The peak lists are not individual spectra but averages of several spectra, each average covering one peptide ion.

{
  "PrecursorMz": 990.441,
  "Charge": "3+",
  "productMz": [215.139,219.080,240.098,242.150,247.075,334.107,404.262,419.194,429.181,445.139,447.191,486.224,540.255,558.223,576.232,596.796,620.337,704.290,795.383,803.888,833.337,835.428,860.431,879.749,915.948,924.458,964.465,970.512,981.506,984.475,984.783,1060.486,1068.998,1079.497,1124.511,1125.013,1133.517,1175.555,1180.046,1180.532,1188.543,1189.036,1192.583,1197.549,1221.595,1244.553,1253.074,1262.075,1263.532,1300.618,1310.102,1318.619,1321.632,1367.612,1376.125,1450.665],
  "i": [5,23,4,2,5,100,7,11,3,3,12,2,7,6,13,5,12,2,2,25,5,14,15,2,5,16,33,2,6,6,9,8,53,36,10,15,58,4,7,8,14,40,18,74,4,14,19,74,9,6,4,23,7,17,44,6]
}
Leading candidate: SMDLEQEC[+57.0215]EQLREELN[+0.9840]ETNSETKR
Assignment confidence: 98%
Calculated mass: 2968.3026 Da
Bonds covered: 17 of 23
Protein: DNA-directed RNA polymerase subunit beta' (rpoC, P0A8T7)
Location: 191-214
Species: Escherichia coli
Residues the ladder does not order: S1-M2, C8-E9, T18-N19, S20-E21, T22-R24
Interpreted peaks: y3 404.262 | y5 620.337 | y7 835.428 | y8 964.465 | y9 1079.497 | y9++ 540.255 | y10 1192.583 | y10++ 596.796 | y11 1321.632 | y12 1450.665 | y13++ 803.888 | y14++ 860.431 | y15++ 924.458 | y17++ 1068.998 | y18++ 1133.517 | y19++ 1197.549 | y20++ 1262.075 | y21++ 1318.619 | y22++ 1376.125 | b2 219.080 | b3 334.107 | b4 447.191 | b5 576.232 | b6 704.290 | b7 833.337 | y10-NH3 1175.555 | y15-NH3++ 915.948 | y17-NH3++ 1060.486 | y18-H2O++ 1124.511 | y18-NH3++ 1125.013 | y19-H2O++ 1188.543 | y19-NH3++ 1189.036 | y20-H2O++ 1253.074 | y21-NH3++ 1310.102 | y22-NH3++ 1367.612 | b4-H2O 429.181 | b5-H2O 558.223 | a4 419.194 | int. QL 242.150 | int. MD 247.075 | int. DLEQ 486.224

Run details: The sample is from Escherichia coli. Dissociation method: HCD.